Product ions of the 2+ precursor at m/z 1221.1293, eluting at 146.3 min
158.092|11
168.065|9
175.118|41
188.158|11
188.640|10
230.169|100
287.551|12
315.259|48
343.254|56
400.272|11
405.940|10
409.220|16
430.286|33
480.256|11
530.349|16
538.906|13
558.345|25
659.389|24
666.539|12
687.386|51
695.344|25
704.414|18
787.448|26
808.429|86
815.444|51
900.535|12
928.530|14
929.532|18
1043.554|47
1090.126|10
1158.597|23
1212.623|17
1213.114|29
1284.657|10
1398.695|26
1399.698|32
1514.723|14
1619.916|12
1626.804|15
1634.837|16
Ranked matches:
1. (tmt)-LSQEQIDNFTLDINTAYAR (confidence 99%)
Modified residues: a TMT 6/10/11-plex tag on the N-terminus; Formula: C104[13C]4H170N27[15N]O36; Theoretical neutral mass: 2440.2437 Da; Mass error: +0.1 ppm; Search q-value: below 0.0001; Species: Felis catus; Order not fixed by the main ion series: F9-D12, N14-T15, Y17-A18
Peak assignments: 175.118: y1, 409.220: y3, 480.256: y4, 695.344: y6, 808.429: y7, 1284.657: y11, 1398.695: y12, 1626.804: y14, 343.254: b1, 430.286: b2, 558.345: b3, 687.386: b4, 815.444: b5, 928.530: b6, 1043.554: b7, 158.092: y1-NH3, 315.259: a1, 530.349: a3, 659.389: a4, 787.448: a5, 900.535: a6, 1212.623: p-NH3^2, 230.169: whole tag, 1213.114: p-NH3^2 isotope, 1399.698: y12 isotope

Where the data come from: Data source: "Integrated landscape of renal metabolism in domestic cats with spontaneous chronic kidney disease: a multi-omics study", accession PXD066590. Organism(s): Felis catus. Conditions of this sample: material: kidney cortex. enzyme=trypsin. Spectrometer: Orbitrap Fusion Lumos.